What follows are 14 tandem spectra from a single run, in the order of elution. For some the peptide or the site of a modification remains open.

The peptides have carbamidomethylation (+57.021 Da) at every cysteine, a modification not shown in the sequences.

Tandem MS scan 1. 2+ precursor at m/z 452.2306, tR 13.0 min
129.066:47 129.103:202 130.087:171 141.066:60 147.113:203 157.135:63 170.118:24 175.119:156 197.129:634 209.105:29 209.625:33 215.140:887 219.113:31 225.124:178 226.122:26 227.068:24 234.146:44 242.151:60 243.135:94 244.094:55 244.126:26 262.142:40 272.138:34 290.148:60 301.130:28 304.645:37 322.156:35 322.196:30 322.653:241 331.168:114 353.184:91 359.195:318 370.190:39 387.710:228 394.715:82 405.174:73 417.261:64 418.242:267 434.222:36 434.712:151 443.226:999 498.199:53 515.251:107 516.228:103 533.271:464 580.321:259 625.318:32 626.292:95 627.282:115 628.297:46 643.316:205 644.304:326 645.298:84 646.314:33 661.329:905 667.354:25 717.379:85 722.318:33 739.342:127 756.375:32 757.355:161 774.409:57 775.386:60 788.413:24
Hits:
1. ELQDRDK	confident
Mods: none
Protein match: C1q domain-containing protein (LOC127368403, A0A8C4E9R9)
Location: 43-49
Organism: Dicentrarchus labrax
What each peak is: y1 147.113 | y2 262.142 | y3 418.242 | y4 533.271 | y5 661.329 | y5++ 331.168 | y6 774.409 | y6++ 387.710 | b2 243.135 | b6 757.355 | y1-H2O 129.103 | y1-NH3 130.087 | y2-H2O 244.126 | y5-H2O 643.316 | y5-NH3 644.304 | y5-NH3++ 322.653 | b2-H2O 225.124 | b3-H2O 353.184 | b6-H2O 739.342 | a2 215.140 | parent-H2O++ 443.226 | LQ internal 242.151 | QD internal 244.094 | DR internal 272.138

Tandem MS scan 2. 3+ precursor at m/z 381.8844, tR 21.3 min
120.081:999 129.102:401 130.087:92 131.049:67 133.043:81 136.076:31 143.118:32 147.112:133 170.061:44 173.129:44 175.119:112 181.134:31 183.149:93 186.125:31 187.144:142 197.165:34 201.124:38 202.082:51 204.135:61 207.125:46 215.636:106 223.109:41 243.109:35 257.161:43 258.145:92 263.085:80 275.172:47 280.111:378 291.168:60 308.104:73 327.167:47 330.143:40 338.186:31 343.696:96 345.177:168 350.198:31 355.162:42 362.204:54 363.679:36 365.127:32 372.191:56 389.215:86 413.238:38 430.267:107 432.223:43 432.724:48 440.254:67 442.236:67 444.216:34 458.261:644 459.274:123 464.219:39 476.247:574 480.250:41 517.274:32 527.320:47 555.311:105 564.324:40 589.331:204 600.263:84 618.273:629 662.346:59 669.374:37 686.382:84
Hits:
1. KTDIPLSNQK	confident
Mods: none
Protein match: Apolipoprotein Ba (apoba, A0A8C4DSJ0)
Location: 511-520
Organism: Dicentrarchus labrax
What each peak is: y1 147.112 | y2 275.172 | y3 389.215 | y4 476.247 | y5 589.331 | y6 686.382 | y6++ 343.696 | b3 345.177 | b4 458.261 | b5 555.311 | y1-H2O 129.102 | y1-NH3 130.087 | y2-H2O 257.161 | y2-NH3 258.145 | y3-NH3 372.191 | b3-H2O 327.167 | b4-H2O 440.254 | a4 430.267 | a5 527.320 | SNQ internal 330.143

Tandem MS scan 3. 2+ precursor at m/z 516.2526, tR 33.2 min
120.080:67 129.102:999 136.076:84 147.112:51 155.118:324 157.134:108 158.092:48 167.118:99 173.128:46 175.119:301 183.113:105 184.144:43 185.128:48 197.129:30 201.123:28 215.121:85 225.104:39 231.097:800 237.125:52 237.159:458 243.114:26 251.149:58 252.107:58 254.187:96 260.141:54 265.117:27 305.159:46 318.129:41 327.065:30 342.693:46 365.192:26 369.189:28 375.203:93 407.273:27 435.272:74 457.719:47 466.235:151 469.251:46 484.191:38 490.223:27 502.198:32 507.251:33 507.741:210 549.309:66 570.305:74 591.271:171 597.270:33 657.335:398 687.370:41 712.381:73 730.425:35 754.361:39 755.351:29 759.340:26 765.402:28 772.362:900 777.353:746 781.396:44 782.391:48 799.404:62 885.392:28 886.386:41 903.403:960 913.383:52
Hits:
1. KMDSTFFR	confident
Mods: none
Protein match: Complement component 6, duplicate 2 (LOC127370008, A0A8C4NZE6)
Location: 407-414
Organism: Dicentrarchus labrax
What each peak is: y1 175.119 | y3 469.251 | y4 570.305 | y5 657.335 | y6 772.362 | y7 903.403 | b2 260.141 | y1-NH3 158.092 | y2-NH3 305.159 | y7-H2O 885.392 | b2-NH3 243.114 | parent-H2O++ 507.251 | parent-NH3++ 507.741 | F immonium 120.080

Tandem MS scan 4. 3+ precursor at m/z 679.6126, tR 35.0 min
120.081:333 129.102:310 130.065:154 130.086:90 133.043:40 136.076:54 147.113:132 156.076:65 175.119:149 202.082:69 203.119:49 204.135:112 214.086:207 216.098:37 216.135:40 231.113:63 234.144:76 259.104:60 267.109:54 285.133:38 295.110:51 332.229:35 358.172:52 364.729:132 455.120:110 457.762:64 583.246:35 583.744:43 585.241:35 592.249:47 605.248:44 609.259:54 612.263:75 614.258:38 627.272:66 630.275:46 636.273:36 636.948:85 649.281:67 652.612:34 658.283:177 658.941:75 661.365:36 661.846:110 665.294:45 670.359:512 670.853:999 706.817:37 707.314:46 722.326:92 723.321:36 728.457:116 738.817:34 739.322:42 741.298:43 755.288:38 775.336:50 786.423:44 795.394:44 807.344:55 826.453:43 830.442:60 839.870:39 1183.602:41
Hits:
1. FM(ox)EHFYCFHGHM(ox)FSK	confident
Mods: oxidation on M2 and oxidation on M12
What each peak is: y1 147.113 | y2 234.144 | y5 665.294 | y6 722.326 | y9++ 583.744 | y11++ 738.817 | y12++ 807.344 | b2 295.110 | b11++ 755.288 | y1-H2O 129.102 | y1-NH3 130.086 | y2-H2O 216.135 | y12-CH4SO++ 775.336 | b2-CH4SO 231.113 | F immonium 120.081 | C(cam) immonium 133.043 | Y immonium 136.076 | y11++ iso1 739.322

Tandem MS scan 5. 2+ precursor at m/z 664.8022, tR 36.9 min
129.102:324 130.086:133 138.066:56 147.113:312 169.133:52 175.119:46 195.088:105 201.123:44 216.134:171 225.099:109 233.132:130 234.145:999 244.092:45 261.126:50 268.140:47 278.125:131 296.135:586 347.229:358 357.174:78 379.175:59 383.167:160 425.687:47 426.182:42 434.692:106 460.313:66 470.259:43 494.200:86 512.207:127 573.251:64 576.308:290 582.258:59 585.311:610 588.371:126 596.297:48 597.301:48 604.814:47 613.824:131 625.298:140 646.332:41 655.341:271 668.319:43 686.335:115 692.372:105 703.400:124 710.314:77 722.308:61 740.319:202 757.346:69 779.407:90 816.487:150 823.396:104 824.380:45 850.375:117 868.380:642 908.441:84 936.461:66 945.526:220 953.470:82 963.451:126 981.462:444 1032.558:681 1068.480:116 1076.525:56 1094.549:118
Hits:
1. M(ox)LCESPGYLSR	fairly confident
Mods: oxidation on M1
Protein match: LRRCT domain-containing protein (A0A8P4KES8)
Location: 403-413
Organism: Dicentrarchus labrax
What each peak is: y1 175.119 | y6 692.372 | y7 779.407 | y8 908.441 | y9 1068.480 | b2 261.126 | a2 233.132

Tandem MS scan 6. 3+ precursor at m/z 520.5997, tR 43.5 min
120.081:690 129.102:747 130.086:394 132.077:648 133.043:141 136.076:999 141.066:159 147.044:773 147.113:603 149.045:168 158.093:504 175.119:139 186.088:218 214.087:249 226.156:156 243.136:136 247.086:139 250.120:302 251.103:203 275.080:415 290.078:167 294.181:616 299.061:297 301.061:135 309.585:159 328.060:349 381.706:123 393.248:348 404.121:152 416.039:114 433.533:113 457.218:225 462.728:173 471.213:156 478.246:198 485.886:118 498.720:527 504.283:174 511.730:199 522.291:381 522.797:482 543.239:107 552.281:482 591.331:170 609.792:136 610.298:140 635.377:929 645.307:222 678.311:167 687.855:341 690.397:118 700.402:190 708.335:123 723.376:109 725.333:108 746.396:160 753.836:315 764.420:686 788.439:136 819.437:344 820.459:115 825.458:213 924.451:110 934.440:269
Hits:
1. NAGGTDPKEVLTAMR	fairly confident
Mods: none
Protein match: Sulfhydryl oxidase (qsox1, A0A8C4HSY1)
Location: 432-446
Organism: Dicentrarchus labrax
What each peak is: y1 175.119 | y4 478.246 | y5 591.331 | y6 690.397 | y7 819.437 | y9++ 522.797 | y13++ 687.855 | y14++ 723.376 | b2 186.088 | a2 158.093
Probable second peptide in the scan: NCEIEVFK (2+, m/z 519.75): y1 147.113 | b2 275.080 | y2 294.181 | y3 393.248 | b3 404.121 | y4 522.291 | y5 635.377 | y6 764.420 | y7 924.451

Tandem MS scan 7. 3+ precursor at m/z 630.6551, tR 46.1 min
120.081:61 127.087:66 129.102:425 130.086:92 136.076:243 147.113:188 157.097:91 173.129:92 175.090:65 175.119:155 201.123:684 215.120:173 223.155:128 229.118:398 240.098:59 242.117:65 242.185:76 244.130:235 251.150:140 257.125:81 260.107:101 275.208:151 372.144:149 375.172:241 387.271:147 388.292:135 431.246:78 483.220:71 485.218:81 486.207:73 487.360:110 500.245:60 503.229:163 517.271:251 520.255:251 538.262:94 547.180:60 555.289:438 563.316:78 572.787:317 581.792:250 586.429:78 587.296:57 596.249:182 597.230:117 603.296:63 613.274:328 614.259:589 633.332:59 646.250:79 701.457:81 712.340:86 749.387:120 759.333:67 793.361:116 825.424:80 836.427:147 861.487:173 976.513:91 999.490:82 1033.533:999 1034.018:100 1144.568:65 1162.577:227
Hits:
1. SPGVLKDGHYSWSSTLR	fairly confident
Mods: none
What each peak is: y1 175.119 | y5 563.316 | y6 749.387 | y7 836.427 | y8 999.490 | y8++ 500.245 | b3 242.117 | b15-NH3++ 793.361 | a2 157.097 | Y immonium 136.076

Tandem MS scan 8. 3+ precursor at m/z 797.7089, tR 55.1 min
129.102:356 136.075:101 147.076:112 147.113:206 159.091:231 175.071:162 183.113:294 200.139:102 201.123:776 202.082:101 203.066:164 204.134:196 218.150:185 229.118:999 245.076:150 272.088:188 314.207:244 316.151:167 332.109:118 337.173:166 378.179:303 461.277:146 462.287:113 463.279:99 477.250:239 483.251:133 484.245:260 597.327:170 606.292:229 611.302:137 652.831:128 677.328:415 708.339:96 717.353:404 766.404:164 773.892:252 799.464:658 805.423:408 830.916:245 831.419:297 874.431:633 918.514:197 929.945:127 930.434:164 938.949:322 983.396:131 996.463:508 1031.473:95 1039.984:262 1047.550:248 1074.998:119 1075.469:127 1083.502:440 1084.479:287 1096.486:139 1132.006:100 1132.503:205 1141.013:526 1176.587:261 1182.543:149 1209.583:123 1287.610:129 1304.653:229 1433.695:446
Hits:
1. HLVTCPDCLLWTDDSVM(ox)KGK	fairly confident
Mods: oxidation on M17
Protein match: Apolipoprotein M (A0A8P4KDX2)
Location: 105-124
Organism: Dicentrarchus labrax
What each peak is: y1 147.113 | y2 204.134 | y9 996.463 | y10 1182.543 | b5 611.302 | b6 708.339 | b8 983.396 | b9 1096.486 | b10 1209.583 | y1-H2O 129.102 | y8-CH4SO 831.419 | W immonium 159.091
Probable second peptide in the scan: IDSSDESNIEQEEIKAEVCAK (3+, m/z 798.70): y2 218.150 | b2 229.118 | b3 316.151 | y3 378.179 | y4 477.250 | y5 606.292 | y6 677.328 | y7 805.423 | y9 1047.550 | y10 1176.587 | y11 1304.653 | y12 1433.695

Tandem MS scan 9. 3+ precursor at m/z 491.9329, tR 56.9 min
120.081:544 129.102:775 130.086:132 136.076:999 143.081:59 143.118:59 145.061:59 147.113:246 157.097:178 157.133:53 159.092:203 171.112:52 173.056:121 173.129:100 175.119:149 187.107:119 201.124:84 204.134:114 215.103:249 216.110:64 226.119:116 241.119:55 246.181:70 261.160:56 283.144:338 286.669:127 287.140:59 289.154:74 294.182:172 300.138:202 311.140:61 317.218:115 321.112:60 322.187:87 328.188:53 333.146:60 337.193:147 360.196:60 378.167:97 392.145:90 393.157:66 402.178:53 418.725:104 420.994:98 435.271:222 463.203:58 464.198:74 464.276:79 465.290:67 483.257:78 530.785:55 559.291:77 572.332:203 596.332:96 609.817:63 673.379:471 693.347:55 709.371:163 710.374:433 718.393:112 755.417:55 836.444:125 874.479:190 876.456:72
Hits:
1. GVVTGWGVTHYLGK	confident
Mods: none
Protein match: Coagulation factor VII (LOC127362789, A0A8P4GHE6)
Location: 380-393
Organism: Dicentrarchus labrax
What each peak is: y1 147.113 | y2 204.134 | y3 317.218 | y6 718.393 | y8 874.479 | y9++ 530.785 | y10++ 559.291 | y11++ 609.817 | b2 157.097 | y1-NH3 130.086 | y2-NH3 187.107 | a2 129.102 | THY internal 402.178 | Y immonium 136.076 | W immonium 159.092

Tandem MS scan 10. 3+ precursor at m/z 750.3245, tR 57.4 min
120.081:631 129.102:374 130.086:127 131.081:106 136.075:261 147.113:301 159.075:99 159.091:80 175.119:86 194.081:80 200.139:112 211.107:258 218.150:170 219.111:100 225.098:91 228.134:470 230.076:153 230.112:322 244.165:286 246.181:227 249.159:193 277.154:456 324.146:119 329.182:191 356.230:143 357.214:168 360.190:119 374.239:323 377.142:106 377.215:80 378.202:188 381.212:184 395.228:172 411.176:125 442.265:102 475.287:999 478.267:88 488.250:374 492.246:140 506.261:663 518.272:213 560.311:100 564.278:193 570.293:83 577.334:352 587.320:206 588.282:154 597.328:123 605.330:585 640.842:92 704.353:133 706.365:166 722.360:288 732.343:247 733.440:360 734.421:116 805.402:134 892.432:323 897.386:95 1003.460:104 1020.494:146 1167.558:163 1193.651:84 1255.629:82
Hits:
1. VQNDFSDEM(ox)FQSTWHYAK	confident
Mods: oxidation on M9
Protein match: Complement component C7 (c7a, A0A8C4GTQ5)
Location: 194-211
Organism: Dicentrarchus labrax
What each peak is: y1 147.113 | y2 218.150 | y3 381.212 | y4 518.272 | y5 704.353 | y6 805.402 | y7 892.432 | y8 1020.494 | y9 1167.558 | b2 228.134 | y1-H2O 129.102 | y1-NH3 130.086 | y8-NH3 1003.460 | b2-NH3 211.107 | a2 200.139 | F immonium 120.081 | Y immonium 136.075 | W immonium 159.091

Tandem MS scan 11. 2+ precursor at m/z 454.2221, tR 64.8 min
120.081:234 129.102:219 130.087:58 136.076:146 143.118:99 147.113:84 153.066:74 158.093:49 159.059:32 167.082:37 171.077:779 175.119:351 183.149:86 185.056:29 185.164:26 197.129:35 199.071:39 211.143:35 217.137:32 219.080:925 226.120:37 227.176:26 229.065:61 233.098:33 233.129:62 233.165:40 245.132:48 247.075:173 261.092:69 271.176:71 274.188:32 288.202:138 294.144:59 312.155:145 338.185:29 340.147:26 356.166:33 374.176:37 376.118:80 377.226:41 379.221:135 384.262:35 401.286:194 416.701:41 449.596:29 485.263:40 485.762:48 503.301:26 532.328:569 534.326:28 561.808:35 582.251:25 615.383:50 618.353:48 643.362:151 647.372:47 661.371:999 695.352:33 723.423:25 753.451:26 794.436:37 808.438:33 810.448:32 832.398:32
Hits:
1. DMEMLLR	confident
Mods: none
Protein match: Phospholipid transfer protein (pltp, A0A8P4GRQ5)
Location: 308-314
Organism: Dicentrarchus labrax
What each peak is: y1 175.119 | y2 288.202 | y3 401.286 | y4 532.328 | y5 661.371 | b2 247.075 | b3 376.118 | y1-NH3 158.093 | y2-NH3 271.176 | y3-NH3 384.262 | y5-H2O 643.362 | b2-H2O 229.065 | a2 219.080 | ML-CO internal 217.137 | LL internal 227.176 | ME-CO internal 233.098 | ML internal 245.132 | ME internal 261.092 | EML-H2O internal 356.166 | EML internal 374.176

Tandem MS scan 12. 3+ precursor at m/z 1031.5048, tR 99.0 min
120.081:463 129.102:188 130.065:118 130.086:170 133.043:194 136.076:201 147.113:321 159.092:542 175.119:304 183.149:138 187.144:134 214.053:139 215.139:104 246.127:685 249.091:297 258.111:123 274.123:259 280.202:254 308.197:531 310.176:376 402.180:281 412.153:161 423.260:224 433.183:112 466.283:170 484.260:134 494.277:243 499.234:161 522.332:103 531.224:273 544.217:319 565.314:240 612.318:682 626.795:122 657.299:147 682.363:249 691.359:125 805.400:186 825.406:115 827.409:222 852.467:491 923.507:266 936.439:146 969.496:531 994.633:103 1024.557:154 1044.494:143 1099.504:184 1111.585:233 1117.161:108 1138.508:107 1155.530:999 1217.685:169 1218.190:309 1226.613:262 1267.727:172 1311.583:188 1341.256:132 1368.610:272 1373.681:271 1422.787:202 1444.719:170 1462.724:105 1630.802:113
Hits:
1. LPMAAQPCTGQPPIWAFDSTAGLCVLYK	confident
Mods: only the fixed ones
Protein match: Protein AMBP (LOC127370529, A0A8P4GKL5)
Location: 295-322
Organism: Dicentrarchus labrax
What each peak is: y1 147.113 | y2 310.176 | y3 423.260 | y4 522.332 | y5 682.363 | y7 852.467 | y8 923.507 | y9 1024.557 | y10 1111.585 | y11 1226.613 | y12 1373.681 | y13 1444.719 | y14 1630.802 | y17++ 969.496 | b5 484.260 | b6 612.318 | b11 1155.530 | b14 1462.724 | y1-H2O 129.102 | y1-NH3 130.086 | b7-H2O 691.359 | b11-NH3 1138.508 | a2 183.149 | LC-CO internal 246.127 | LC internal 274.123 | PPI internal 308.197 | MAAQ internal 402.180 | PPIW internal 494.277 | PMAAQ internal 499.234 | PCTGQ internal 544.217 | PPIWA internal 565.314 | F immonium 120.081 | C(cam) immonium 133.043 | Y immonium 136.076 | W immonium 159.092

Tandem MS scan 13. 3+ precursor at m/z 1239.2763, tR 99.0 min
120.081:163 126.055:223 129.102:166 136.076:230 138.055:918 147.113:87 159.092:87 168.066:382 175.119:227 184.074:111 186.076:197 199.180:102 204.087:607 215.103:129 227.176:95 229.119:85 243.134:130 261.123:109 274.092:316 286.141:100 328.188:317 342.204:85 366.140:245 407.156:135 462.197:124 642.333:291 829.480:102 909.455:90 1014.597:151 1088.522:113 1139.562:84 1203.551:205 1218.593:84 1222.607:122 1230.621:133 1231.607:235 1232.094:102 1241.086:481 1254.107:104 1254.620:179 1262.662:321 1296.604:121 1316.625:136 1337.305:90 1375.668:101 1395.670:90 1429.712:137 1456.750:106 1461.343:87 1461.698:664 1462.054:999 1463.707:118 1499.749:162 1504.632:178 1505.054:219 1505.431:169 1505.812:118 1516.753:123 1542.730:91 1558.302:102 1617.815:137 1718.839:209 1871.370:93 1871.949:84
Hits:
1. YGADMPYIQNFRVPDM(ox)PEISLPETLFLNTEAK	doubtful
2. YGADM(ox)PYIQNFRVPDMPEISLPETLFLNTEAK	doubtful
What each peak is, taking the likeliest candidate: y1 147.113 | y11 1262.662 | b4 407.156 | y1-H2O 129.102 | b21-H2O++ 1218.593 | F immonium 120.081 | Y immonium 136.076

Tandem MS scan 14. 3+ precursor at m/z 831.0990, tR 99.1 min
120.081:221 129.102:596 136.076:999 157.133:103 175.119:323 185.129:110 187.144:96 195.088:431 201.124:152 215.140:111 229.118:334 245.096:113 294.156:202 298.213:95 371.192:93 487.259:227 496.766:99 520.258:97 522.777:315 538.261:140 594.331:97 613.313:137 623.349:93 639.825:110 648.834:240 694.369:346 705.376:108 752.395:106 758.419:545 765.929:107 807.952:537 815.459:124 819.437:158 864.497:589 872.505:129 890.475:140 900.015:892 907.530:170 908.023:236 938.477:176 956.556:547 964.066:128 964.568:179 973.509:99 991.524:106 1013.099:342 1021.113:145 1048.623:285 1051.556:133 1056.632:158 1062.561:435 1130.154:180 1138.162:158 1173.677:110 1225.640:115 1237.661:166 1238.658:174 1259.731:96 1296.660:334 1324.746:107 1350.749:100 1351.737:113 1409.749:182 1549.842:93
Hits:
1. LDASAQDLQAQLSVLWESFNKK	fairly confident
Mods: none
Protein match: Apolipoprotein A-IV (A0A8P4G643)
Location: 214-235
Organism: Dicentrarchus labrax
What each peak is: y5 623.349 | y6 752.395 | y7 938.477 | y8 1051.556 | y10 1237.661 | y11 1350.749 | y13 1549.842 | b2 229.118 | y1-H2O 129.102 | a2 201.124 | F immonium 120.081 | y10 iso1 1238.658

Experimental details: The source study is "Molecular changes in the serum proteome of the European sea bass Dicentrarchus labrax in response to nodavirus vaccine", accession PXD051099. The sample was obtained from Dicentrarchus labrax. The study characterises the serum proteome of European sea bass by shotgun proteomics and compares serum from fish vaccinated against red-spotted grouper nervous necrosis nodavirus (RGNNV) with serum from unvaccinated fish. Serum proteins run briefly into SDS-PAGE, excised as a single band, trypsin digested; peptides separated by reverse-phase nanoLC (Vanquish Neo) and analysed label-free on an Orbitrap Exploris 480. Peptides were produced with trypsin as the protease. MS/MS acquired on Orbitrap Exploris 480.